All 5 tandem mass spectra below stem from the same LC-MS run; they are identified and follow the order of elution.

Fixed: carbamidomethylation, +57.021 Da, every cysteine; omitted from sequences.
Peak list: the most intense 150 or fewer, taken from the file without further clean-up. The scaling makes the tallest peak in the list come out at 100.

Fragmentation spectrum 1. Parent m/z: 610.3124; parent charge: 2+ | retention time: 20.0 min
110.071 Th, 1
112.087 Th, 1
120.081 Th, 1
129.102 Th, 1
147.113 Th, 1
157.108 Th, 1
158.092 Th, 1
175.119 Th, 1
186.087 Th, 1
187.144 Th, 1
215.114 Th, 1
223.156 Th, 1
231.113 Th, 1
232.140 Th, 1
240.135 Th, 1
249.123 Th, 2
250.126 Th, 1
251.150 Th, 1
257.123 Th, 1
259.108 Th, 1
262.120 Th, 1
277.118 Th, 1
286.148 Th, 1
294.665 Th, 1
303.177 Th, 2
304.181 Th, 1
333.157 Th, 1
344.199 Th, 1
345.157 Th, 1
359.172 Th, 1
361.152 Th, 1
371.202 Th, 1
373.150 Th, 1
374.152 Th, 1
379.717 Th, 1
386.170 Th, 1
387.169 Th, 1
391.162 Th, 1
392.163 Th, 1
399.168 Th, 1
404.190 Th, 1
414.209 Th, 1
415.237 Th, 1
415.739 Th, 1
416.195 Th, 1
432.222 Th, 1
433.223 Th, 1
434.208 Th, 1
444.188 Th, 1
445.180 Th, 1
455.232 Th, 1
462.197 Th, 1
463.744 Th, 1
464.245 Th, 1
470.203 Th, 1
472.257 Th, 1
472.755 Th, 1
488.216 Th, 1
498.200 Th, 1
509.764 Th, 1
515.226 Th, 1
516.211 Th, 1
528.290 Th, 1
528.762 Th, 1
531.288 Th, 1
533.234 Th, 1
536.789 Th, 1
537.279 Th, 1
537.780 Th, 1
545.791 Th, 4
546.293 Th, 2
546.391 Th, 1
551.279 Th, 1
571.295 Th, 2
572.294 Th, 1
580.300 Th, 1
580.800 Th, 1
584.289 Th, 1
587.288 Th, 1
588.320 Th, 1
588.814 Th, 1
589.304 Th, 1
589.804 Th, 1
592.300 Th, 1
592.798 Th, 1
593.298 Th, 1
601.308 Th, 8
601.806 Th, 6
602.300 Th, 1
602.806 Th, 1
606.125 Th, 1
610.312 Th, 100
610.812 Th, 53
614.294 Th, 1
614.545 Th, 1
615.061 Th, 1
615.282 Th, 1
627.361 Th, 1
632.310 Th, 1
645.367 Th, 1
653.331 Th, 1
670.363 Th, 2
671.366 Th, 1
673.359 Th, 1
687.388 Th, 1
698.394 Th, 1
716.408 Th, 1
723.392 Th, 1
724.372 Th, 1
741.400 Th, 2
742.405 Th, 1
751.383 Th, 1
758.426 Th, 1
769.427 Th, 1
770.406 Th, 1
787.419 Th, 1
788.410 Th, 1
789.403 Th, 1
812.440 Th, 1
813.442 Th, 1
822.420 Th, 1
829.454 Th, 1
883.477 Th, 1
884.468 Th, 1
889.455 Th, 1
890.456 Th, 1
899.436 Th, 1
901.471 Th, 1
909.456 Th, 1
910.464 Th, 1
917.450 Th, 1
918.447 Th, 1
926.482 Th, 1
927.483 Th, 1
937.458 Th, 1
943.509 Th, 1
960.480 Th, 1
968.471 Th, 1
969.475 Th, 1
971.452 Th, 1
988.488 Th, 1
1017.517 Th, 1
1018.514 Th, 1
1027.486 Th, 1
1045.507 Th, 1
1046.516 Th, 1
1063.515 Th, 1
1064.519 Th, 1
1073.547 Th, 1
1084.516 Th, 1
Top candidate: EFNAAVREAGR
Match confidence: 99%
Precursor error: -0.2 ppm | Intensity explained: 95% | Precursor neutral mass: 1218.610 Da | Residues the ladder does not order: none
Explained peaks: 112.087: Imm-R-NH3 | 120.081: Imm-F | 157.108: y1-H2O | 158.092: y1-NH3 | 175.119: y1 | 186.087: internal NA | 215.114: y2-NH3 | 232.140: y2 | 249.123: a2 | 250.126: a2 iso1 | 257.123: internal NAA | 259.108: b2-H2O | 262.120: internal FN | 277.118: b2 | 286.148: y3-NH3 | 294.665: y5++ | 303.177: y3 | 304.181: y3 iso1 | 333.157: internal FNA | 344.199: y6++ | 371.202: y7-NH3++ | 373.150: b3-H2O | 374.152: b3-H2O iso1 | 379.717: y7++ | 391.162: b3 | 392.163: b3 iso1 | 404.190: internal FNAA | 414.209: y4-H2O | 415.237: y8++ | 415.739: y8++ iso1 | 432.222: y4 | 433.223: y4 iso1 | 444.188: b4-H2O | 462.197: b4 | 463.744: y9-NH3++ | 464.245: y9-NH3++ iso1 | 472.257: y9++ | 472.755: y9++ iso1 | 515.226: b5-H2O | 516.211: b5-NH3 | 533.234: b5 | 536.789: y10-H2O++ | 537.279: y10-NH3++ | 537.780: y10-NH3++ iso1 | 545.791: y10++ | 546.293: y10++ iso1 | 571.295: y5-NH3 | 572.294: y5-NH3 iso1 | 588.320: y5 | 601.308: precursor-H2O++ | 601.806: precursor-H2O++ iso1 | 610.312: precursor++ | 610.812: precursor++ iso1 | 614.294: b6-H2O | 615.282: b6-NH3 | 632.310: b6 | 670.363: y6-NH3 | 671.366: y6-NH3 iso1 | 687.388: y6 | 741.400: y7-NH3 | 742.405: y7-NH3 iso1 | 758.426: y7 | 788.410: b7 | 812.440: y8-NH3 | 813.442: y8-NH3 iso1 | 829.454: y8 | 889.455: a8 | 890.456: a8 iso1 | 899.436: b8-H2O | 917.450: b8 | 918.447: b8 iso1 | 926.482: y9-NH3 | 927.483: y9-NH3 iso1 | 943.509: y9 | 971.452: b9-NH3 | 988.488: b9 | 1017.517: a10 | 1018.514: a10 iso1 | 1027.486: b10-H2O | 1045.507: b10 | 1046.516: b10 iso1 | 1073.547: y10-NH3

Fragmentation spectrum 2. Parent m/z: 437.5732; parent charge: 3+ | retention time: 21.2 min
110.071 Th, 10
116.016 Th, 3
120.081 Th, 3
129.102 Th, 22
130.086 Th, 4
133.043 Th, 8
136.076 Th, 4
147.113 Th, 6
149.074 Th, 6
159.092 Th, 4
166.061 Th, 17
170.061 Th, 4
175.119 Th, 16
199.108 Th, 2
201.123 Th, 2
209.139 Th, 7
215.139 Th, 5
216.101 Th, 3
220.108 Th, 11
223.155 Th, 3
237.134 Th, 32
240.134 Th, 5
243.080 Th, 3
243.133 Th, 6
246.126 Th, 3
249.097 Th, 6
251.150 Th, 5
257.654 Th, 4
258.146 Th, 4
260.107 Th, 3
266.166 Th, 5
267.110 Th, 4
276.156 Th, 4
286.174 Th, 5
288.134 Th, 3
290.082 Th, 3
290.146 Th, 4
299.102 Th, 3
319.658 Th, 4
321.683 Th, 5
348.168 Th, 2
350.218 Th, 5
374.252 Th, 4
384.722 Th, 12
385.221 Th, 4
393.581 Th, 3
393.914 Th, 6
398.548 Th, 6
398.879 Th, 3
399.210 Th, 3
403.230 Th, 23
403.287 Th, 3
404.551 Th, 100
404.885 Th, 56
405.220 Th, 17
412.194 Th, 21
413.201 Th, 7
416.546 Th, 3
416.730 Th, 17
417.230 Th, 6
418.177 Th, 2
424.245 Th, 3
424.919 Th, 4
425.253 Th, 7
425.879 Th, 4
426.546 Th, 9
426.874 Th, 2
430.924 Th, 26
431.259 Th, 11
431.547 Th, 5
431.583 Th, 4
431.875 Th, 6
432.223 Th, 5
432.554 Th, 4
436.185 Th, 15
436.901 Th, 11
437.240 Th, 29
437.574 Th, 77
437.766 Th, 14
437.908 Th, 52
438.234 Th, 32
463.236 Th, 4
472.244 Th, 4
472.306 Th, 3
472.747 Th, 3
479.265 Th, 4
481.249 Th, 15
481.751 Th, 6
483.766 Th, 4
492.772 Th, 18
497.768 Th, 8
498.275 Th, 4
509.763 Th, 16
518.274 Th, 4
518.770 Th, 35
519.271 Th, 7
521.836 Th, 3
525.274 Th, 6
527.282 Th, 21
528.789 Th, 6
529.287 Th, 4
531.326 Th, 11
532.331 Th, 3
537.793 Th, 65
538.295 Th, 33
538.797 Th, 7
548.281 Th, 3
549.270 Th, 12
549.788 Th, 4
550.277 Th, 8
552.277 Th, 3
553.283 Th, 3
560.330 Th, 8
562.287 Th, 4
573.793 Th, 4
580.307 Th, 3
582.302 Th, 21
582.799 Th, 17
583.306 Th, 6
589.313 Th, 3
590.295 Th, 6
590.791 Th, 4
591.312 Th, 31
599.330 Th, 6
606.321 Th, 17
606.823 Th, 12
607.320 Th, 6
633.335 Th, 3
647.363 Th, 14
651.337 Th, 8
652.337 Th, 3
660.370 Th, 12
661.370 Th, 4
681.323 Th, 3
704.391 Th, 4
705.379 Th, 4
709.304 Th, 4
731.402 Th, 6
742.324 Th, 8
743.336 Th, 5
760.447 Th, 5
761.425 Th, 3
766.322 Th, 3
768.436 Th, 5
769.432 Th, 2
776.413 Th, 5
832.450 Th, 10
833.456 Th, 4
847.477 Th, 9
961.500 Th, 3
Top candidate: VHLETAEKLDR
Match confidence: 99%
Precursor error: -0.9 ppm | Intensity explained: 46% | Precursor neutral mass: 1309.698 Da | Residues the ladder does not order: none
Explained peaks: 110.071: Imm-H | 175.119: y1 | 209.139: a2 | 237.134: b2 | 240.134: b4++ | 257.654: y4-NH3++ | 266.166: y4++ | 290.146: y2 | 321.683: y5-H2O++ | 350.218: b3 | 385.221: y3-H2O | 403.230: y3 | 404.551: y10+++ | 404.885: y10+++ iso1 | 405.220: y10+++ iso2 | 416.730: y7++ | 417.230: y7++ iso1 | 437.574: precursor+++ | 437.908: precursor+++ iso1 | 472.244: y8-H2O++ | 472.747: y8-H2O++ iso1 | 479.265: b4 | 481.249: y8++ | 481.751: y8++ iso1 | 528.789: y9-H2O++ | 529.287: y9-H2O++ iso1 | 531.326: y4 | 532.331: y4 iso1 | 537.793: y9++ | 538.295: y9++ iso1 | 538.797: y9++ iso2 | 580.307: b5 | 606.321: y10++ | 606.823: y10++ iso1 | 607.320: y10++ iso2 | 633.335: b6-H2O | 660.370: y5 | 661.370: y5 iso1 | 731.402: y6 | 832.450: y7 | 833.456: y7 iso1 | 961.500: y8

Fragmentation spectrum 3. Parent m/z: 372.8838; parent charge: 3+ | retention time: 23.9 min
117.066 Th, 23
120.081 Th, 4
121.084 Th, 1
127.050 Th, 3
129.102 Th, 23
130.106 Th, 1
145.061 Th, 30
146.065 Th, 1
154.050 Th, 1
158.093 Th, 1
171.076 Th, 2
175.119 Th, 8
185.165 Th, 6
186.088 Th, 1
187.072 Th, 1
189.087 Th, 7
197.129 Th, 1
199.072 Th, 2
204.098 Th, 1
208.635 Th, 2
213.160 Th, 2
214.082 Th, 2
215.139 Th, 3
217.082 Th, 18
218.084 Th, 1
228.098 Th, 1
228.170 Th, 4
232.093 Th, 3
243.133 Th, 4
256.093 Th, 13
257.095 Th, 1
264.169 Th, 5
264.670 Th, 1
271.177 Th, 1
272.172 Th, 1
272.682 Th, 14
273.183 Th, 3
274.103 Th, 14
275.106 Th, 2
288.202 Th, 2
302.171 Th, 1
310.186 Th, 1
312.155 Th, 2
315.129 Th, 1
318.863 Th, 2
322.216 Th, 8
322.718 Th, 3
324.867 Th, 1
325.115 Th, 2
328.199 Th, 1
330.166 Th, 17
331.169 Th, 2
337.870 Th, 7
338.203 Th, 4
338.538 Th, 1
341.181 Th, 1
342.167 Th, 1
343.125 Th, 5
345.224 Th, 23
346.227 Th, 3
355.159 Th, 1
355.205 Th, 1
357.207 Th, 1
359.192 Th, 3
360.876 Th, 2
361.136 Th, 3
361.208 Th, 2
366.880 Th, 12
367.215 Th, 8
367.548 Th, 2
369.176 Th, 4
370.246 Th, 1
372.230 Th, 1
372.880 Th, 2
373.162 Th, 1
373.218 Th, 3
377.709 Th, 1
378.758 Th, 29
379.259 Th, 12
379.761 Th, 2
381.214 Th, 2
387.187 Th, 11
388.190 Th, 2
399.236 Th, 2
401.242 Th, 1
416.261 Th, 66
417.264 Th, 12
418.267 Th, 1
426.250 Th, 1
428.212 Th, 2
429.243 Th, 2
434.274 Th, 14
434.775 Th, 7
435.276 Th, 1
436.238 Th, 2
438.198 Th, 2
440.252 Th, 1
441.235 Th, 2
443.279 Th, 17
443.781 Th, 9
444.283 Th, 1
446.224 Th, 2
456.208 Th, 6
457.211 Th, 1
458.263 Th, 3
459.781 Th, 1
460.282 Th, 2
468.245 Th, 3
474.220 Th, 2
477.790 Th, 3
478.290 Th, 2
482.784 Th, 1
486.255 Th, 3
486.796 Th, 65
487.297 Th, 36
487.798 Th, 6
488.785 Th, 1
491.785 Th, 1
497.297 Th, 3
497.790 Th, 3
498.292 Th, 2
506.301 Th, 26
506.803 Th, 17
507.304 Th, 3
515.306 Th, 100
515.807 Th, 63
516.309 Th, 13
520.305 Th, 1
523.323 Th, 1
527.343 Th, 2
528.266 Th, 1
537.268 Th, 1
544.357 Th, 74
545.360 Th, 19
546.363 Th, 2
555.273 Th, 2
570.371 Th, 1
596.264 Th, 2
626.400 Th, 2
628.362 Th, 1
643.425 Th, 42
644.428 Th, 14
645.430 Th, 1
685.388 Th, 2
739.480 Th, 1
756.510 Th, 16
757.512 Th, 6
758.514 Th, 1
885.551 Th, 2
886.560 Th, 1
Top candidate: SGSELVKAGLR
Match confidence: 99%
Precursor error: -0.3 ppm | Intensity explained: 88% | Precursor neutral mass: 1115.630 Da | Residues the ladder does not order: none
Explained peaks: 117.066: a2 | 127.050: b2-H2O | 145.061: b2 | 146.065: b2 iso1 | 158.093: y1-NH3 | 175.119: y1 | 185.165: internal LV-CO | 189.087: internal SE-CO | 199.072: internal SE-H2O | 204.098: a3 | 208.635: y4++ | 213.160: internal LV | 214.082: b3-H2O | 215.139: internal EL-CO | 217.082: internal SE | 218.084: internal SE iso1 | 228.170: internal VK | 232.093: b3 | 243.133: internal EL | 256.093: internal GSE-H2O | 257.095: internal GSE-H2O iso1 | 264.169: y5-NH3++ | 264.670: y5-NH3++ iso1 | 271.177: y2-NH3 | 272.682: y5++ | 273.183: y5++ iso1 | 274.103: internal GSE | 275.106: internal GSE iso1 | 288.202: y2 | 312.155: internal SEL-H2O | 322.216: y6++ | 322.718: y6++ iso1 | 324.867: y9+++ | 328.199: y3-NH3 | 330.166: internal SEL | 331.169: internal SEL iso1 | 343.125: b4-H2O | 345.224: y3 | 346.227: y3 iso1 | 361.136: b4 | 366.880: precursor-H2O+++ | 367.215: precursor-H2O+++ iso1 | 367.548: precursor-H2O+++ iso2 | 370.246: y7-NH3++ | 377.709: b8-H2O++ | 378.758: y7++ | 379.259: y7++ iso1 | 379.761: y7++ iso2 | 387.187: internal GSEL | 388.190: internal GSEL iso1 | 399.236: y4-NH3 | 416.261: y4 | 417.264: y4 iso1 | 418.267: y4 iso2 | 434.274: y8-H2O++ | 434.775: y8-H2O++ iso1 | 435.276: y8-H2O++ iso2 | 443.279: y8++ | 443.781: y8++ iso1 | 444.283: y8++ iso2 | 446.224: a5 | 456.208: b5-H2O | 457.211: b5-H2O iso1 | 474.220: b5 | 477.790: y9-H2O++ | 478.290: y9-H2O++ iso1 | 486.796: y9++ | 487.297: y9++ iso1 | 487.798: y9++ iso2 | 506.301: y10-H2O++ | 506.803: y10-H2O++ iso1 | 507.304: y10-H2O++ iso2 | 515.306: y10++ | 515.807: y10++ iso1 | 516.309: y10++ iso2 | 544.357: y5 | 545.360: y5 iso1 | 546.363: y5 iso2 | 555.273: b6-H2O | 626.400: y6-NH3 | 643.425: y6 | 644.428: y6 iso1 | 645.430: y6 iso2 | 739.480: y7-NH3 | 756.510: y7 | 757.512: y7 iso1 | 758.514: y7 iso2 | 885.551: y8 | 886.560: y8 iso1

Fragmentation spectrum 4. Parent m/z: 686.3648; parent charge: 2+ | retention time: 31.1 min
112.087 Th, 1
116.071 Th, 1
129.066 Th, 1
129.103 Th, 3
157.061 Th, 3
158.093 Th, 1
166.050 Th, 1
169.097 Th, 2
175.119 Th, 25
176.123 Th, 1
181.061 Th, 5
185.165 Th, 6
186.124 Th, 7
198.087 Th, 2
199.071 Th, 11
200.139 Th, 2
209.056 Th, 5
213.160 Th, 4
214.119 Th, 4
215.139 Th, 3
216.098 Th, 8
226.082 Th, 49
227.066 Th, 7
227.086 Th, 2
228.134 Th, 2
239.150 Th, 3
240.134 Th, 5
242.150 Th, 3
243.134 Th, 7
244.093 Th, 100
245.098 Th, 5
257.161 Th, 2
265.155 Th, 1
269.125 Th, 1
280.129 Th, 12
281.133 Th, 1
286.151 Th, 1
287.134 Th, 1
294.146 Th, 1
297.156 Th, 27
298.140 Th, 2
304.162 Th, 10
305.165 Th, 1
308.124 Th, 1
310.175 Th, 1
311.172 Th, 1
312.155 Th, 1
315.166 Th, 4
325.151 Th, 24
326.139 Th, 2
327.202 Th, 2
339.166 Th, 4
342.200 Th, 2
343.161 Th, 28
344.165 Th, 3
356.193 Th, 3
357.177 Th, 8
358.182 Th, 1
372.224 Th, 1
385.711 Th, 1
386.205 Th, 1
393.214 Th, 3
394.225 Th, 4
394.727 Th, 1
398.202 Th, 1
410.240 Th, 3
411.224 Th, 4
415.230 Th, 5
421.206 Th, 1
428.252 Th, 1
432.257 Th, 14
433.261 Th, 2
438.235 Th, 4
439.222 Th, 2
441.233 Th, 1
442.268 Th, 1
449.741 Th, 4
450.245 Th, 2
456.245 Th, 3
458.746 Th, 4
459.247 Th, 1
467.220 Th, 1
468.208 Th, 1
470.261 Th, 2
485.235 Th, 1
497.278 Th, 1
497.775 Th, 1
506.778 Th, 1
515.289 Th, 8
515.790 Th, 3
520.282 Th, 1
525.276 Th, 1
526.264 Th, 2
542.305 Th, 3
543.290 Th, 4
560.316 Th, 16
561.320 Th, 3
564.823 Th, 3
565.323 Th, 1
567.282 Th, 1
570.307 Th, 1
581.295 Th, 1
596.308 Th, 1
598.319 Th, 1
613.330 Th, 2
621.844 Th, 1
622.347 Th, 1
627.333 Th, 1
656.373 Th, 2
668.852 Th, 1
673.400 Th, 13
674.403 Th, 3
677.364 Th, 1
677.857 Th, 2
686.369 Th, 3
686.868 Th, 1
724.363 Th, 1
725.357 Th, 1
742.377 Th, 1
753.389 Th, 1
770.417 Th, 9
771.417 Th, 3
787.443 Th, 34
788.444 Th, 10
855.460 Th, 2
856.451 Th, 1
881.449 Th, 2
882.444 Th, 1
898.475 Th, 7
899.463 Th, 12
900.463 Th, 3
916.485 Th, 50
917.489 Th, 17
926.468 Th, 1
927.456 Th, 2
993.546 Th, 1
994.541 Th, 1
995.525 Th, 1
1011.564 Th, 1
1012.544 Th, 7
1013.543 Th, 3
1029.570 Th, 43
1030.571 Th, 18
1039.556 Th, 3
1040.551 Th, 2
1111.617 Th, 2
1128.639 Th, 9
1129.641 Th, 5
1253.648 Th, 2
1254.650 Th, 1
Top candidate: ENVLENLQKER
Match confidence: 99%
Precursor error: -0.3 ppm | Intensity explained: 83% | Precursor neutral mass: 1370.715 Da | Residues the ladder does not order: none
Explained peaks: 112.087: Imm-R-NH3 | 158.093: y1-NH3 | 175.119: y1 | 176.123: y1 iso1 | 185.165: internal VL-CO | 186.124: internal NV-CO | 200.139: internal NL-CO | 213.160: internal VL | 214.119: internal NV | 215.139: internal LE-CO | 216.098: a2 | 226.082: b2-H2O | 227.066: b2-NH3 | 227.086: b2-H2O iso1 | 228.134: internal NL | 242.150: internal LQ | 243.134: internal LE | 244.093: b2 | 245.098: b2 iso1 | 257.161: internal QK | 286.151: y2-H2O | 287.134: y2-NH3 | 304.162: y2 | 305.165: y2 iso1 | 315.166: a3 | 325.151: b3-H2O | 326.139: b3-NH3 | 327.202: internal NVL | 339.166: internal LEN-H2O | 342.200: internal VLE | 343.161: b3 | 344.165: b3 iso1 | 356.193: internal NLQ | 357.177: internal LEN | 358.182: internal LEN iso1 | 385.711: y6-NH3++ | 386.205: internal QKE | 394.225: y6++ | 394.727: y6++ iso1 | 415.230: y3-NH3 | 428.252: a4 | 432.257: y3 | 433.261: y3 iso1 | 438.235: b4-H2O | 439.222: b4-NH3 | 449.741: y7-H2O++ | 450.245: y7-H2O++ iso1 | 456.245: b4 | 458.746: y7++ | 459.247: y7++ iso1 | 470.261: internal LENL | 485.235: internal ENLQ | 506.778: y8-NH3++ | 515.289: y8++ | 515.790: y8++ iso1 | 542.305: y4-H2O | 543.290: y4-NH3 | 560.316: y4 | 561.320: y4 iso1 | 564.823: y9++ | 565.323: y9++ iso1 | 567.282: b5-H2O | 613.330: y10-NH3++ | 621.844: y10++ | 622.347: y10++ iso1 | 656.373: y5-NH3 | 673.400: y5 | 674.403: y5 iso1 | 677.364: precursor-H2O++ | 677.857: precursor-NH3++ | 686.369: precursor++ | 686.868: precursor++ iso1 | 770.417: y6-NH3 | 771.417: y6-NH3 iso1 | 787.443: y6 | 788.444: y6 iso1 | 898.475: y7-H2O | 899.463: y7-NH3 | 900.463: y7-NH3 iso1 | 916.485: y7 | 917.489: y7 iso1 | 1011.564: y8-H2O | 1012.544: y8-NH3 | 1013.543: y8-NH3 iso1 | 1029.570: y8 | 1030.571: y8 iso1 | 1111.617: y9-NH3 | 1128.639: y9 | 1129.641: y9 iso1

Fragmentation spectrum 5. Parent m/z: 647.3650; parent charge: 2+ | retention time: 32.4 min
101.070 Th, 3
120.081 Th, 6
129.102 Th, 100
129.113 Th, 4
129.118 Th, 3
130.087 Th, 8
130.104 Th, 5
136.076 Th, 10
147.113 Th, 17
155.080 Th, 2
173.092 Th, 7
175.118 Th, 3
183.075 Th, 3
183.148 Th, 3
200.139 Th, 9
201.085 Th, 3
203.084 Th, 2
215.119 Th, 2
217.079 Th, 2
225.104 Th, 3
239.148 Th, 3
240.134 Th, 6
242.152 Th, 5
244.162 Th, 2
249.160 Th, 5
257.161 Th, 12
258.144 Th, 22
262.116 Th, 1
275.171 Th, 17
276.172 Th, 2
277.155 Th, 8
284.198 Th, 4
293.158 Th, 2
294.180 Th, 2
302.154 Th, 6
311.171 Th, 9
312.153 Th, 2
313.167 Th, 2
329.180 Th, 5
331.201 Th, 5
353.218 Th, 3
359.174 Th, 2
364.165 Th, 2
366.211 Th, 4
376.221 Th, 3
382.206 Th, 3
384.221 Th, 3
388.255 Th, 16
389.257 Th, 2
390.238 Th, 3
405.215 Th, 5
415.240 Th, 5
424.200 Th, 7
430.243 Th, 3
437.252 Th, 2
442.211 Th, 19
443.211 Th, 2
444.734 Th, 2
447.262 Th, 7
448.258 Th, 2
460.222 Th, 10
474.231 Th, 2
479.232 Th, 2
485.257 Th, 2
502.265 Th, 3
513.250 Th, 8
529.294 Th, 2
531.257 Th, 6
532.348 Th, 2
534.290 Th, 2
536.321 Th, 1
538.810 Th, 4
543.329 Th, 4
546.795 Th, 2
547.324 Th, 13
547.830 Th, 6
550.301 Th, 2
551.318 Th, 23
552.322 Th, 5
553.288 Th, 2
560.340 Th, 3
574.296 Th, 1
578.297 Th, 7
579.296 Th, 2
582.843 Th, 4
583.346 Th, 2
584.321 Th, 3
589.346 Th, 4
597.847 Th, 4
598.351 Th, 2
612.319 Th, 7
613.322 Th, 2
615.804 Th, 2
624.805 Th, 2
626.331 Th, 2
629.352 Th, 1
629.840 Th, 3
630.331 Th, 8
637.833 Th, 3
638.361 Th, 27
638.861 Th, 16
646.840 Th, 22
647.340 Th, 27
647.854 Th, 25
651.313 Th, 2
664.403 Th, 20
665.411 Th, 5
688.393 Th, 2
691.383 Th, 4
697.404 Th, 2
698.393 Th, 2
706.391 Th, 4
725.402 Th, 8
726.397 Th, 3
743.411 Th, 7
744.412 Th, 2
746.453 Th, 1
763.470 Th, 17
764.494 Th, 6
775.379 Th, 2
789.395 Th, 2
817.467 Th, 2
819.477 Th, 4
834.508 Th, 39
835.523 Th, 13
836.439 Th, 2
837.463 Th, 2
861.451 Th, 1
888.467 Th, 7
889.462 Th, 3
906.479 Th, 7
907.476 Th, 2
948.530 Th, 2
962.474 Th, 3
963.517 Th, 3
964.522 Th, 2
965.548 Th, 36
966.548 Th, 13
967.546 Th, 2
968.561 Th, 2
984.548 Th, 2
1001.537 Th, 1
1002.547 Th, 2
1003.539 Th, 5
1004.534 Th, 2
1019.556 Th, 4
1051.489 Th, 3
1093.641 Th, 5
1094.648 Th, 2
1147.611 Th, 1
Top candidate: EAKMAVIYLQK
Match confidence: 99%
Precursor error: -0.6 ppm | Intensity explained: 68% | Precursor neutral mass: 1292.715 Da | Residues the ladder does not order: none
Explained peaks: 101.070: Imm-Q | 129.102: y1-H2O | 130.087: y1-NH3 | 136.076: Imm-Y | 147.113: y1 | 173.092: a2 | 183.075: b2-H2O | 200.139: internal AK | 201.085: b2 | 203.084: internal MA | 249.160: internal IY-CO | 257.161: y2-H2O | 258.144: y2-NH3 | 275.171: y2 | 276.172: y2 iso1 | 277.155: internal IY | 284.198: internal AVI | 302.154: internal MAV | 311.171: b3-H2O | 312.153: b3-NH3 | 329.180: b3 | 376.221: internal VIY | 388.255: y3 | 389.257: y3 iso1 | 390.238: internal IYL | 405.215: internal YLQ | 415.240: internal MAVI | 442.211: b4-H2O | 443.211: b4-H2O iso1 | 444.734: b8-H2O++ | 447.262: internal AVIY | 460.222: b4 | 513.250: b5-H2O | 531.257: b5 | 534.290: y4-NH3 | 538.810: y9-NH3++ | 547.324: y9++ | 547.830: y9++ iso1 | 551.318: y4 | 552.322: y4 iso1 | 582.843: y10++ | 583.346: y10++ iso1 | 612.319: b6-H2O | 613.322: b6-H2O iso1 | 630.331: b6 | 638.361: precursor-H2O++ | 638.861: precursor-H2O++ iso1 | 664.403: y5 | 665.411: y5 iso1 | 725.402: b7-H2O | 743.411: b7 | 744.412: b7 iso1 | 763.470: y6 | 834.508: y7 | 888.467: b8-H2O | 906.479: b8 | 907.476: b8 iso1 | 948.530: y8-NH3 | 965.548: y8 | 966.548: y8 iso1 | 967.546: y8 iso2 | 1019.556: b9 | 1093.641: y9 | 1094.648: y9 iso1 | 1147.611: b10

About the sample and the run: Sample conditions: run type: standard. The peptide ions were fragmented by HCD. No biological sample was used; the peptides were synthesised.